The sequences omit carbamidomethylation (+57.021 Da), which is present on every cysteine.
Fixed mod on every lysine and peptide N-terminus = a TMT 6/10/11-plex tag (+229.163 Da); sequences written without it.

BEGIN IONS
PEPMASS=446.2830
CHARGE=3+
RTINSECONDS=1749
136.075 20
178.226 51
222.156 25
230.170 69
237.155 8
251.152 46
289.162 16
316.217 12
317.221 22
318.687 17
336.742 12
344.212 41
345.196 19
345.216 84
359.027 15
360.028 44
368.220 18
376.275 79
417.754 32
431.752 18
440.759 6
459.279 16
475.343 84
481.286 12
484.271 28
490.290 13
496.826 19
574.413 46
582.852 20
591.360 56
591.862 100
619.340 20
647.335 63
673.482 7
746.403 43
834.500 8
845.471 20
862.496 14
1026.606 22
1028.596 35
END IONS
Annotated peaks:
376.275 → y(1) +K
475.343 → y(2) +V
574.413 → y(3) +V
673.482 → y(4) +V
496.826 → y(6)²⁺ +RY
345.196 → b(1) +D
251.152 → b(2)²⁺ +R
862.496 → b(5) +YVV
431.752 → b(5)²⁺
481.286 → b(6)²⁺ +V
484.271 → b(2)-NH3
647.335 → b(3)-NH3
746.403 → b(4)-NH3
845.471 → b(5)-NH3
834.500 → a(5)
136.075 → immonium Y
230.170 → intact tag
Call: DRYVVVK
Match confidence: 0.99
Share of listed intensity explained: 46%; Bonds covered: 6 of 6; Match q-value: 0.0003; Protein match: Protein Niban 1 (Niban1, Q9ESN0); Protein's organism: Rattus norvegicus

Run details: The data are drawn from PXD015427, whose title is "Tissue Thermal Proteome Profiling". Organism of origin: Rattus norvegicus. Digested with trypsin. The peptide ions were fragmented by HCD; the mass spectrometer was Q Exactive.